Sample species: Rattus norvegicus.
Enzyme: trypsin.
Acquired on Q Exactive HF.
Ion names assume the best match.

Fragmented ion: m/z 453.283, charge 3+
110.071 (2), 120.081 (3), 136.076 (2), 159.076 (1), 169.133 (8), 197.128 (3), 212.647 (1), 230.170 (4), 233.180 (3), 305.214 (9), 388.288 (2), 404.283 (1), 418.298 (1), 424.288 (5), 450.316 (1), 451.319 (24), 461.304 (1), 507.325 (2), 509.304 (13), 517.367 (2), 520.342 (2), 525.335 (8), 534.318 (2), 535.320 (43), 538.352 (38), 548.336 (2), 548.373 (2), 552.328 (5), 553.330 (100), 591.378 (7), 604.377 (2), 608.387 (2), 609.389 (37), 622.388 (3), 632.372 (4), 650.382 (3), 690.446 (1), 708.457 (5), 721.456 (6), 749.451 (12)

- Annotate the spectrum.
  451.319 is y1 +K[TMTpro] | 538.352 is y2 +S | 609.389 is y3 +A | 708.457 is y4 +V | 553.330 is b2 +[TMTpro]-FT | 650.382 is b3 +P | 749.451 is b4 +V | 520.342 is y2-H2O | 591.378 is y3-H2O | 690.446 is y4-H2O | 535.320 is b2-H2O | 632.372 is b3-H2O | 424.288 is a1 | 525.335 is a2 | 622.388 is a3 | 721.456 is a4 | 159.076 is internal-AS | 169.133 is internal-PV-CO | 197.128 is internal-PV | 120.081 is immonium F | 305.214 is intact tag

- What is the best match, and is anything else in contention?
  [TMTpro]-FTPVASK[TMTpro] [99%]

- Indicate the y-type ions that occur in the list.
  y1, y2, y3 and y4.

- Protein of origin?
  Zyxin (Zyx, D4A7U1), residues 367 to 373.

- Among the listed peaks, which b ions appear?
  b2, b3 and b4.

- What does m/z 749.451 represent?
  m/z 749.451, ion b4, the first 4 residues (FTPV), charge 1+.